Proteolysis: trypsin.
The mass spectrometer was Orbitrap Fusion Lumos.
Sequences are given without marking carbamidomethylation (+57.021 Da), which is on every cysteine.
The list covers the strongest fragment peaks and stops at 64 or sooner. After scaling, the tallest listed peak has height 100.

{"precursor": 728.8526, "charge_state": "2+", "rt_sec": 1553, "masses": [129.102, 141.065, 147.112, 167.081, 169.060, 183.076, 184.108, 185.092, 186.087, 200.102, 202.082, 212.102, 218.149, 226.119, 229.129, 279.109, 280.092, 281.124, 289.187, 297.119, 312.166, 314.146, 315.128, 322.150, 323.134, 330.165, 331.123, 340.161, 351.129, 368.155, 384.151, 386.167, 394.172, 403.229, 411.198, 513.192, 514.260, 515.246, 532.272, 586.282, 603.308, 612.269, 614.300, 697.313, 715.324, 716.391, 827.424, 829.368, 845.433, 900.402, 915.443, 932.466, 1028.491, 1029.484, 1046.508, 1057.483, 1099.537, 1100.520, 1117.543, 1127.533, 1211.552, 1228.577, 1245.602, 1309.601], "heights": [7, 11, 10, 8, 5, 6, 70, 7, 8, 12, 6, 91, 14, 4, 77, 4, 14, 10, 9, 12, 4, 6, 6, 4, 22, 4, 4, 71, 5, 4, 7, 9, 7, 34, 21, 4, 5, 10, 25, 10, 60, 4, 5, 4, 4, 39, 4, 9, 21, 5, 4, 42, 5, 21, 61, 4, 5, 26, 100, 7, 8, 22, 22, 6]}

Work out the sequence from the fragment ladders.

The precursor at m/z 728.8526 with charge 2+ has a neutral mass of 1455.691 Da.

The y-ion series, read from the C-terminus, with a start of 19.018 (water plus a proton):
y1 147.112: +128.094 = K
y2 218.149: +71.037 = A
y3 289.187: +71.038 = A
y4 403.229: +114.042 = N
y5 532.272: +129.043 = E
y6 603.308: +71.036 = A
y7 716.391: +113.083 = L/I
y8 845.433: +129.042 = E
y9 932.466: +87.033 = S
y10 1046.508: +114.042 = N
y11 1117.543: +71.035 = A
y12 1245.602: +128.059 = Q
From: last y ion; to: whole peptide (MH+); difference: 211.10 = possibly N + P

b ladder from the N-terminus, baseline proton = 1.007:
b1 141.065: +140.058 = N with the terminal +26.02
b2 212.102: +71.037 = A
b3 340.161: +128.059 = Q
b4 411.198: +71.037 = A
b6 612.269: +201.071 = possibly N + S

The peptide [Delta:H(2)C(2)]-NAQANSEIAENAAK is the match, with a theoretical mass of 1455.695 Da. These steps cannot tell L from I.

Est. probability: 85%
Fragment matches:
147.112  y1 +K
218.149  y2 +A
289.187  y3 +A
403.229  y4 +N
532.272  y5 +E
603.308  y6 +A
716.391  y7 +I
845.433  y8 +E
932.466  y9 +S
1046.508  y10 +N
1117.543  y11 +A
1245.602  y12 +Q
141.065  b1 +[Delta:H(2)C(2)]-N
212.102  b2 +A
340.161  b3 +Q
411.198  b4 +A
612.269  b6 +NS
129.102  y1-H2O
514.260  y5-H2O
515.246  y5-NH3
586.282  y6-NH3
827.424  y8-H2O
915.443  y9-NH3
1028.491  y10-H2O
1029.484  y10-NH3
1099.537  y11-H2O
1100.520  y11-NH3
1228.577  y12-NH3
614.300  y12-H2O 2+
322.150  b3-H2O
323.134  b3-NH3
394.172  b4-NH3
184.108  a2
312.166  a3
186.087  internal AN
200.102  internal AQ
202.082  internal NS
297.119  internal AEN-H2O
314.146  internal QAN
315.128  internal AEN
330.165  internal SEI
331.123  internal NSE
386.167  internal AENA